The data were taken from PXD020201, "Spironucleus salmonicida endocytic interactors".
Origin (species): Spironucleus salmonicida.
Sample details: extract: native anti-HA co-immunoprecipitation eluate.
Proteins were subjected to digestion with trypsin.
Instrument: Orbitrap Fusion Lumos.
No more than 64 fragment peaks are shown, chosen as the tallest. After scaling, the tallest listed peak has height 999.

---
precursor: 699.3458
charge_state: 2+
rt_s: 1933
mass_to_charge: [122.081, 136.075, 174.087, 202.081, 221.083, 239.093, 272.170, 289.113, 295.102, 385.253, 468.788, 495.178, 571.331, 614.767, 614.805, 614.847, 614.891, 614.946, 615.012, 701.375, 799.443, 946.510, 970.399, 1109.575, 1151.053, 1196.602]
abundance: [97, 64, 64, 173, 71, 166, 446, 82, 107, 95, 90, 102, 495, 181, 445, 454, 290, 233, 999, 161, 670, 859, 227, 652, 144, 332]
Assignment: NSSYFVEWIPR, almost certain, 99%
Mods: none
Calculated mass: 1396.6776 Da
Bonds covered: 7 of 10
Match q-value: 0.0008
Stretches of unproven order: N1-S2, V6-E7, P10-R11
Peak identities: y7 946.51 | y6 799.44 | y8 1109.58 | y4 571.33 | y2 272.17 | y9 1196.60 | b2 202.08 | y3 385.25 | b3 289.11 | immonium Y 136.08 | a2 174.09